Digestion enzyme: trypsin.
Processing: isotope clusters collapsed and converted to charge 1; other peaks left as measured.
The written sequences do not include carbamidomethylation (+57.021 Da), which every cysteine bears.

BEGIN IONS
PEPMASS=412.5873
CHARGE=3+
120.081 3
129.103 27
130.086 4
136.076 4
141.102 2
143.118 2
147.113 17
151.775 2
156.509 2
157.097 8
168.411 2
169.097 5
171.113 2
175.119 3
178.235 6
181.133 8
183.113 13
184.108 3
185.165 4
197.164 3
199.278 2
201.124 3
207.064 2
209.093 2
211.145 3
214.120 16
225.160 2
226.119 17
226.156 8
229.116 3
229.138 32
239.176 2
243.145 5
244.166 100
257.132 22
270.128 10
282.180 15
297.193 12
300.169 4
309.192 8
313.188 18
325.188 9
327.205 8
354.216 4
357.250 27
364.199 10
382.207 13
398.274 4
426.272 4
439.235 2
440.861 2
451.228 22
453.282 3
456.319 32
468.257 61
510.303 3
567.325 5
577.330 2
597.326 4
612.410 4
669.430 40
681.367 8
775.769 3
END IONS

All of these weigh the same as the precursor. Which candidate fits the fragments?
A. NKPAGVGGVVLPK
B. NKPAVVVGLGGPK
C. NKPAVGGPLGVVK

Choice A, NKPAGVGGVVLPK. A count of matched b and y ions gives 10 for A, 4 for B and 6 for C.

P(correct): 99%
Marked peaks:
- y_2, 244.166
- b_5, 468.257
- y_7, 669.430
- y_4, 456.319
- y_3, 357.250
- y_1-H2O, 129.103
- b_5-NH3, 451.228
- int(VGGV), 313.188
- y_1, 147.113
- b_2-NH3, 226.119
- int(GVG), 214.120
- b_9-NH3(2+), 382.207
- int(KPA), 297.193
- int(PAGV), 325.188
- y_2-H2O, 226.156
- b_8, 681.367
- int(GV), 157.097
- b_6, 567.325
- int(PA), 169.097
- b_2, 243.145
- y_1-NH3, 130.086
- y_6, 612.410
- int(KPAG), 354.216
- int(LP), 211.145
- int(PA-CO), 141.102